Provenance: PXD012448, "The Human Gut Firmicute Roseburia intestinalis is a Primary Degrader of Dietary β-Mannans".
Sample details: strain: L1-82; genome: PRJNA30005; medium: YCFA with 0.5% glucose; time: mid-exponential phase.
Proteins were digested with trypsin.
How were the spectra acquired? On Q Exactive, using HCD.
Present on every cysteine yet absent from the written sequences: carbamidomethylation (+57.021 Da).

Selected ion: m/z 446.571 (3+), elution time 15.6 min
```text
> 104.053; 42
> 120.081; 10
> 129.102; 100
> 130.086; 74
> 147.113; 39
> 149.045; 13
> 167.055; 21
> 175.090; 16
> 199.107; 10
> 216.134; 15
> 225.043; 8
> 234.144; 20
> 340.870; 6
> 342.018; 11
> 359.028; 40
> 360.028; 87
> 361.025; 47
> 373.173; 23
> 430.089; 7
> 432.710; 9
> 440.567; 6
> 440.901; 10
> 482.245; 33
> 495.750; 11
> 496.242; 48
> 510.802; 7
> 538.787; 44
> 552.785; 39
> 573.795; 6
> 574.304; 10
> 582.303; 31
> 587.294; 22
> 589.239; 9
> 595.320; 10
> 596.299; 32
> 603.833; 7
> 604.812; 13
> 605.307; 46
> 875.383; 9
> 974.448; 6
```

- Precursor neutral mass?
  Mass (neutral) 1336.691 Da, computed as (m/z − 1.00728) × 3.

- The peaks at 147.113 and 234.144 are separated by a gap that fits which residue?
  That is a gap of 87.031, so it matches serine (S) (residue mass 87.032).

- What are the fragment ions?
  {"147.11": "y1", "234.14": "y2", "510.80": "y8²⁺", "340.87": "y8³⁺", "603.83": "y10²⁺", "589.24": "b5", "373.17": "b6²⁺", "496.24": "b8²⁺", "552.79": "b9²⁺", "596.30": "b10²⁺", "129.10": "y1-H2O", "130.09": "y1-NH3", "216.13": "y2-H2O", "595.32": "y10-NH3²⁺", "875.38": "b7-NH3", "974.45": "b8-NH3", "587.29": "b10-H2O²⁺", "175.09": "a2", "440.57": "prec-H2O³⁺", "104.05": "Imm-M", "120.08": "Imm-F", "440.90": "prec-H2O³⁺ iso1"}

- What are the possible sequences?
  MADRDRFVLSK [confident, 99%]